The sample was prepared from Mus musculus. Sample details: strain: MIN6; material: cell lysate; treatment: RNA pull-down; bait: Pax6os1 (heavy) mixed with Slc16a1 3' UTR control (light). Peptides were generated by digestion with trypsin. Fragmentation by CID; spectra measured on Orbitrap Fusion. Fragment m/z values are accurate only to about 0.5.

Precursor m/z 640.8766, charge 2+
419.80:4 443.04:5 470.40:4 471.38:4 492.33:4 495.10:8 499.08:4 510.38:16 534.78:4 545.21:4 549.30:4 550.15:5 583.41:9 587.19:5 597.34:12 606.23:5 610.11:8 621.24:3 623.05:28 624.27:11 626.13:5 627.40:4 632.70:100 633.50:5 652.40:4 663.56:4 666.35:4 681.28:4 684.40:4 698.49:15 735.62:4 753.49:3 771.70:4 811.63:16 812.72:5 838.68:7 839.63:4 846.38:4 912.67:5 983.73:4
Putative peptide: IAATILTSPDLR(+10) [0.99]
Molecular formula: C50[13C]6H99N11[15N]4O18; Calculated monoisotopic mass: 1279.7375 Da; Error: +0.9 ppm; Cleavages seen: 5 of 11; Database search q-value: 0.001; Source protein: Aspartate aminotransferase, mitochondrial (Got2, P05202); Residues: 326-337; Protein's organism: Mus musculus; Precursor neutral mass: 1279.739 Da
Peak labels: 510.38 = y4, 597.34 = y5, 698.49 = y6, 811.63 = y7, 470.40 = b5, 583.41 = b6, 684.40 = b7, 771.70 = b8, 983.73 = b10, 492.33 = y4-H2O, 753.49 = b8-H2O, 812.72 = y7 13C